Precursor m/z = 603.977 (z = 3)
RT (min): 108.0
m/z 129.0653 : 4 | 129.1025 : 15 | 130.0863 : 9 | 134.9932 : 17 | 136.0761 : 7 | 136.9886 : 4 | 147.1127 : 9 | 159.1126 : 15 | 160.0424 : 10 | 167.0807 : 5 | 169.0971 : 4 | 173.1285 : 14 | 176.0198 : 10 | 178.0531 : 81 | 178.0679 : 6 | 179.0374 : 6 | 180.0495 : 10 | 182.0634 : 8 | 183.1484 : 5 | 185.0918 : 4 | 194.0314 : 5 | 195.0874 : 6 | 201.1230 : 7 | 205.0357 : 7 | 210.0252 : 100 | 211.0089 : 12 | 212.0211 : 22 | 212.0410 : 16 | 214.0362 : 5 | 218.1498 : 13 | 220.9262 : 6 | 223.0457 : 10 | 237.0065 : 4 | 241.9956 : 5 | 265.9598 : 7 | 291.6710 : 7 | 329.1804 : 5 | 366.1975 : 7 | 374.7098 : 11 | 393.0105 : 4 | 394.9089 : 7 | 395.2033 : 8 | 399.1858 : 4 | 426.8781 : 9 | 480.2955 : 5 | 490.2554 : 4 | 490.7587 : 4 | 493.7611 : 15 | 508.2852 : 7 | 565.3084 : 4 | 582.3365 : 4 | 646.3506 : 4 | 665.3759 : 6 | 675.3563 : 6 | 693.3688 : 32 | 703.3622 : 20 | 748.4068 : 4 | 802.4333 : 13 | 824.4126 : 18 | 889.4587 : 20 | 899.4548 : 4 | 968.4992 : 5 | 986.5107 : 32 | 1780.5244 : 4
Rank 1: SLGHIGQMPSVDQLEAK 0.99
Formula: C77H128N22O26S
Theoretical neutral mass: 1808.9091 Da
Explained intensity: 36%
Species: Drosophila melanogaster
Ion assignments: 693.3688 is b7 | 986.5107 is y9 | 703.3622 is y6 | 889.4587 is y8 | 824.4126 is b8 | 129.1025 is y1-H2O | 493.7611 is y9 2+ | 173.1285 is a2 | 218.1498 is y2 | 802.4333 is y7 | 130.0863 is y1-NH3 | 147.1127 is y1 | 395.2033 is b4 | 201.1230 is b2 | 508.2852 is b5 | 665.3759 is a7 | 675.3563 is b7-H2O | 968.4992 is y9-H2O | 480.2955 is a5 | 329.1804 is y3-H2O | 399.1858 is internal PSVD | 565.3084 is b6

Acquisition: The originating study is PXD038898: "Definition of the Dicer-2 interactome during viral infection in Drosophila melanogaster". Organism(s): Drosophila melanogaster. Sample details: material: whole adult flies; extract: anti-GFP immunoprecipitate. Digestion protease: trypsin. Instrument used: Q Exactive.